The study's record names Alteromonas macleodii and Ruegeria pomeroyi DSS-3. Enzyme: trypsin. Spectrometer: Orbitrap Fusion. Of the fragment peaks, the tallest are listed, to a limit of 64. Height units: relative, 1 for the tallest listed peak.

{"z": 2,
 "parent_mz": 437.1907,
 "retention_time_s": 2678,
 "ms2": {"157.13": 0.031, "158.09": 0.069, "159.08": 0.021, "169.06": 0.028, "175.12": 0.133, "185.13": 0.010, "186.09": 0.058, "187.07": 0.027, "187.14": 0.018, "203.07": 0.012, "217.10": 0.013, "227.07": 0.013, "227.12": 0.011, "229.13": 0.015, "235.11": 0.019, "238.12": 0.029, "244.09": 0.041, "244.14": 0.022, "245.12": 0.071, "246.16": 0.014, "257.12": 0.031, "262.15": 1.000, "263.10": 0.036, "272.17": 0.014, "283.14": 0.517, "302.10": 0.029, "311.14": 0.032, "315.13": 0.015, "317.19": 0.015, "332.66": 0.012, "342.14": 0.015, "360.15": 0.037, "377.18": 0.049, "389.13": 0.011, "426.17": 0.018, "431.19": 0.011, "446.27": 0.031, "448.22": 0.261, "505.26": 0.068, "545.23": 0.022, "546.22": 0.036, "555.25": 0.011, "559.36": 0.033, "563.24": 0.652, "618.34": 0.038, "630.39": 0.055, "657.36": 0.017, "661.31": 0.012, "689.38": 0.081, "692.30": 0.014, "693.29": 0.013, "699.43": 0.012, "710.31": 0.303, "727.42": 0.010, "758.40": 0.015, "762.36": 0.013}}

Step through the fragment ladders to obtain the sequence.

The precursor, m/z 437.1907 with charge state 2+, has neutral mass 872.367 Da.

y series | from C-terminus | start H2O + H+ (19.018):
y1 175.12: +156.10 = R
y2 262.15: +87.03 = S
y3 377.18: +115.03 = D
y4 448.22: +71.04 = A
y5 563.24: +115.02 = D
y6 710.31: +147.07 = F
MH+ exceeds the last y ion by 163.06, corresponding to Y

Stepping through the b ions from the N-terminus, beginning from a proton (1.007):
b2 311.14: +310.13 = possibly F + Y
b3 426.17: +115.03 = D

YFDADSR is the matched peptide, and its calculated mass is 872.366 Da.

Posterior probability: 99%
Explained peaks: {"158.09": "y1-NH3", "159.08": "int DA-CO", "175.12": "y1", "187.07": "int DA", "203.07": "int DS", "235.11": "int FD-CO", "244.14": "y2-H2O", "245.12": "y2-NH3", "262.15": "y2", "263.10": "int FD", "283.14": "a2", "302.10": "int DAD", "311.14": "b2", "360.15": "y3-NH3", "377.18": "y3", "389.13": "int DADS", "426.17": "b3", "431.19": "y4-NH3", "448.22": "y4", "545.23": "y5-H2O", "546.22": "y5-NH3", "563.24": "y5", "692.30": "y6-H2O", "693.29": "y6-NH3", "710.31": "y6"}